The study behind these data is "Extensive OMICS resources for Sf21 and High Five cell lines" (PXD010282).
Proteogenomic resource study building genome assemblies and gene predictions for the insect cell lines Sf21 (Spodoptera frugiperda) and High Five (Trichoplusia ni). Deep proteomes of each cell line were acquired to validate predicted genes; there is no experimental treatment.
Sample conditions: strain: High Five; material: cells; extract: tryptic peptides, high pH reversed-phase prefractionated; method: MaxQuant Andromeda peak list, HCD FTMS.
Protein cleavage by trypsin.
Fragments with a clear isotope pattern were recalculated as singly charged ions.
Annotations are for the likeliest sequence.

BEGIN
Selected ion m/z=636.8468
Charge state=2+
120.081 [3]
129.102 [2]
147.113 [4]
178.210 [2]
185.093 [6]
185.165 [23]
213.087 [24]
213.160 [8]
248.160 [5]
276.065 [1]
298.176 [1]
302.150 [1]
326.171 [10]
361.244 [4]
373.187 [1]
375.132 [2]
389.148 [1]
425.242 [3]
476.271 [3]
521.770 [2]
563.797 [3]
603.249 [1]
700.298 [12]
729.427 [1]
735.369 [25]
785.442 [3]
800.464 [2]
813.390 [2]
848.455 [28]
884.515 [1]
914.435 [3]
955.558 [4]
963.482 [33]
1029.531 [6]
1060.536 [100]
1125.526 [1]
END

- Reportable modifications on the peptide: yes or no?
  Yes. Modification list: carbamidomethylation on C7.

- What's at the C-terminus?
  K = lysine.

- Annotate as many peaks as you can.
  147.113: y(1) +K | 248.160: y(2) +T | 361.244: y(3) +I | 476.271: y(4) +D | 735.369: y(6) +VC(cam) | 848.455: y(7) +I | 963.482: y(8) +D | 1060.536: y(9) +P | 213.160: b(2) +IV | 425.242: b(4) +PD | 129.102: y(1)-18 | 521.770: y(9)-18^2 | 185.165: a(2) | 185.093: internal PD-28 | 213.087: internal PD | 276.065: internal C(cam)D | 326.171: internal PDI | 375.132: internal VC(cam)D | 389.148: internal C(cam)DI | 700.298: internal PDIVC(cam)D

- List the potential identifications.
  IVPDIVC(cam)DITK
Confidence: 0.99

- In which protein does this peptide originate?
  phosphoglucomutase (alpha-D-glucose-1,6-bisphosphate-dependent) (LOC113503659, A0A7E5WL71, Trichoplusia ni), residues 157 to 167.

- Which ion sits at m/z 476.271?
  m/z 476.271 is identified as y(4), representing the last 4 residues (DITK), charge 1+.

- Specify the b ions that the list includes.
  b2 and b4.

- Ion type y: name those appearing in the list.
  y1, y2, y3, y4, y6, y7, y8 and y9.